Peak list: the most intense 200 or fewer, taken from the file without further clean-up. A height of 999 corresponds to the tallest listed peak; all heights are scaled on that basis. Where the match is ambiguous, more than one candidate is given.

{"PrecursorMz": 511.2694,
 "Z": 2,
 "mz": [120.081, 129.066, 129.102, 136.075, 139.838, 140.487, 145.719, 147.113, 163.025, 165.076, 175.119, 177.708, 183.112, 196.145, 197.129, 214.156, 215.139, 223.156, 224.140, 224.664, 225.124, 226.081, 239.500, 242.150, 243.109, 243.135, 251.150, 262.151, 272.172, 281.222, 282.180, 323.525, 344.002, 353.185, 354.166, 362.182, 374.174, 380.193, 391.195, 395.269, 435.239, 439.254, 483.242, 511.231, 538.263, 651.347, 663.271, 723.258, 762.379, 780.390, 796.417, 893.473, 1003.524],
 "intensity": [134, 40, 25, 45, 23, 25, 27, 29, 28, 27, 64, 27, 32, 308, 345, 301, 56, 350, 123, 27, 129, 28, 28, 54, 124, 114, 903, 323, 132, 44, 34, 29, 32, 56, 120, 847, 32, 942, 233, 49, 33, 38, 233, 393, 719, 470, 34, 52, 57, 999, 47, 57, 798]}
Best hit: QIELFESR, very strong
Mods: none | Calculated mass: 1020.5240 Da | Precursor mass error: +0.2 ppm | Bonds covered: 7 of 7 | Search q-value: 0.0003 | From protein: DNA repair endonuclease XPF (LOC113497252, A0A7E5VW12) | Residues: 546-553 | Precursor neutral mass: 1020.524 Da | Order not fixed by the main ion series: none
Labelled peaks: 780.390 y6 | 538.263 y4 | 651.347 y5 | 262.151 y2 | 214.156 a2 | 391.195 y3 | 120.081 Imm-F | 225.124 b2-NH3 | 224.140 b2-H2O | 354.166 b3-NH3 | 175.119 y1 | 893.473 y7 | 762.379 y6-H2O | 353.185 b3-H2O | 242.150 b2

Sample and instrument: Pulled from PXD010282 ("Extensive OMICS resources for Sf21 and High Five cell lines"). The study's record names Spodoptera frugiperda and Trichoplusia ni. Sample details: strain: High Five; material: cells; extract: tryptic peptides, high pH reversed-phase prefractionated; method: MaxQuant Andromeda peak list, HCD FTMS. The enzyme used for digestion was trypsin. Fragment m/z values are singly charged equivalents where a charge could be assigned, and as recorded otherwise.